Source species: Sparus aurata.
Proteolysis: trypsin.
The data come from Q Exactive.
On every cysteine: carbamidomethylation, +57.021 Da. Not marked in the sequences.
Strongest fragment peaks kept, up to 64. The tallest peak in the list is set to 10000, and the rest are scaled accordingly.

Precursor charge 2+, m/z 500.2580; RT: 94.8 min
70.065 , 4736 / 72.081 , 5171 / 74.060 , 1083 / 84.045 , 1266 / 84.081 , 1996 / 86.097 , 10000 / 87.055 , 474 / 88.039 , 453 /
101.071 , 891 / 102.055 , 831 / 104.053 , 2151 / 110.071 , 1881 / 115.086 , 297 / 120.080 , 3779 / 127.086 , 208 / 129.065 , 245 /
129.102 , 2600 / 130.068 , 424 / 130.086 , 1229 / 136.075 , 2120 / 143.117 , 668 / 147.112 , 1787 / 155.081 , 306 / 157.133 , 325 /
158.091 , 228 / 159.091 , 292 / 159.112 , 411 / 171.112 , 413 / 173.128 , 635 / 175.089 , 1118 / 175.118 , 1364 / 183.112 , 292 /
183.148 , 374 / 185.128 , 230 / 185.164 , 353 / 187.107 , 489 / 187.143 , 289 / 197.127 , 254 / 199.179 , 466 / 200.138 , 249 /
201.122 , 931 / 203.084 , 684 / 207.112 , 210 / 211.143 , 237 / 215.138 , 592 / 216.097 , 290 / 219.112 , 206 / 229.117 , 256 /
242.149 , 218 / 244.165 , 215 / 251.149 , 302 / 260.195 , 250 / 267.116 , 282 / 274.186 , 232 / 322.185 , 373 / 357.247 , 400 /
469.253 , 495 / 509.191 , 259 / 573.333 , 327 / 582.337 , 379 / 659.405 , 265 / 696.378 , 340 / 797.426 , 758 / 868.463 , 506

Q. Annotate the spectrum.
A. immonium T (74.06), immonium L/I (86.10), immonium N (87.06), immonium M (104.05), immonium F (120.08), y1-NH3+ (158.09), a2+ (175.09), y1+ (175.12), b2+ (203.08), y2+ (322.19), y3+ (469.25), y4+ (582.34), y5+ (696.38), y6+ (797.43), y7+ (868.46)

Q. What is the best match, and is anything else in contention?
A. MATNLFFR, 99%

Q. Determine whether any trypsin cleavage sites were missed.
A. None present.

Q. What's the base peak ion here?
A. m/z 86.097 is immonium L/I: the immonium ion of leucine or isoleucine.

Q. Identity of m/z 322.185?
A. Peak m/z 322.185 -> y2+: the last 2 residues (FR), charge 1+.

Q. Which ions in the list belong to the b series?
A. b2.